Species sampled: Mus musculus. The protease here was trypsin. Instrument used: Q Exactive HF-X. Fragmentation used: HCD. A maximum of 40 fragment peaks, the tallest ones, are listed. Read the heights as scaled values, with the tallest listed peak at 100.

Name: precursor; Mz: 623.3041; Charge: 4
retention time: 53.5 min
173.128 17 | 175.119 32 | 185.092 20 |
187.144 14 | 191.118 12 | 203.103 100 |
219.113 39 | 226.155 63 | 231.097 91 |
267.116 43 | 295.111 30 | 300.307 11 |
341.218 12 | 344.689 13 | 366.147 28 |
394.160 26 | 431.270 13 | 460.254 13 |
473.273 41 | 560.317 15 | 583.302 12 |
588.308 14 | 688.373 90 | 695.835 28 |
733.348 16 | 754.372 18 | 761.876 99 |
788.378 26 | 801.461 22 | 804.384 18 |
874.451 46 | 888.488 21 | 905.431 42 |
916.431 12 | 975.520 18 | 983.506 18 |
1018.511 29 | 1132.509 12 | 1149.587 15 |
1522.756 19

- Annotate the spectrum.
  y1 +R 175.12, y3 +KQ 431.27, y4 +E 560.32, y6 +GA 688.37, y6^2+ 344.69, y7 +L 801.46, y8 +S 888.49, y9 +S 975.52, y11 +SS 1149.59, y14 +PFE 1522.76, y14^2+ 761.88, y16^2+ +PK 874.45, y16^3+ 583.30, y18^2+ +AF 983.51, b2 +TE 231.10, b3 +Y 394.16, a2 203.10, internal AF-CO 191.12, internal AF 219.11, internal PK 226.16, internal YM-CO 267.12, internal YM 295.11, internal YMA 366.15

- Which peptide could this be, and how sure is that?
  TEYMAFPKPFESSSSLGAEKQR
Confidence in the match: 99%

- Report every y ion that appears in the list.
  y1, y3, y4, y6, y7, y8, y9, y11, y14, y16 and y18.